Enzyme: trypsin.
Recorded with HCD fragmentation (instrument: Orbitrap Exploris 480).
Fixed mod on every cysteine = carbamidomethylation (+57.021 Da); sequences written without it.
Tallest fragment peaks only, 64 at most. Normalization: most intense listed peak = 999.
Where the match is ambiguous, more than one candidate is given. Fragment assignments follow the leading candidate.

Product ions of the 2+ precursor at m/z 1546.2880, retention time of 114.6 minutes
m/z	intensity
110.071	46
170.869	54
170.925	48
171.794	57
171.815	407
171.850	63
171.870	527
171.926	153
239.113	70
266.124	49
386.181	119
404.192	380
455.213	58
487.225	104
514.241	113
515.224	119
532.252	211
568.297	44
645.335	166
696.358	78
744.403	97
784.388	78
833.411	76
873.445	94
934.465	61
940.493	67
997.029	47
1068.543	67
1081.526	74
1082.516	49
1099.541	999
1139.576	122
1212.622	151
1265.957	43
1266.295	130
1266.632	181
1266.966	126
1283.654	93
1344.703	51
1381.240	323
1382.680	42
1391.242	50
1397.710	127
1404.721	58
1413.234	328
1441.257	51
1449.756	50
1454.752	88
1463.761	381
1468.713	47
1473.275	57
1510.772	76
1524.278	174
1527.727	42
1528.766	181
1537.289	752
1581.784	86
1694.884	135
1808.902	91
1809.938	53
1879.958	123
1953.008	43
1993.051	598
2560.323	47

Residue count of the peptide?
Number of residues: 29.

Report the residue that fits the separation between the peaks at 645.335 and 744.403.
For a gap of 99.068, the match is valine (V), with residue mass 99.068.

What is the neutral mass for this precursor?
The neutral mass is 3090.561 Da, from (m/z − 1.00728) × 2.

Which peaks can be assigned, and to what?
404.192 y3, 532.252 y4, 645.335 y5, 744.403 y6, 873.445 y7, 1099.541 y9, 1212.622 y10, 1283.654 y11, 1397.710 y12, 1510.772 y13, 1953.008 y18, 1381.240 y26^2, 487.225 b4, 784.388 b7, 1068.543 b10, 1139.576 b11, 1468.713 b15, 1581.784 b16, 1694.884 b17, 1808.902 b18, 1879.958 b19, 940.493 b19^2, 1993.051 b20, 997.029 b20^2, 2560.323 b25, 1344.703 b26^2, 1413.234 b27^2, 1463.761 b28^2, 386.181 y3-H2O, 514.241 y4-H2O, 515.224 y4-NH3, 1081.526 y9-H2O, 1082.516 y9-NH3, 1266.632 y11-NH3, 1404.721 b27-NH3^2, 1454.752 b28-H2O^2, 1537.289 precursor-H2O^2, 239.113 internal HT, 266.124 internal QH, 455.213 internal PEEV, 568.297 internal PEEVI, 696.358 internal PEEVIQ, 110.071 H immonium

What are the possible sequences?
TNDRPSIGNLAGANSLLNALPEEVIQHTF - almost certain

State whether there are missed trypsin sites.
Zero missed sites.

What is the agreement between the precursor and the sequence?
That is an error of -3.9 ppm, since the calculated m/z is 1546.2940.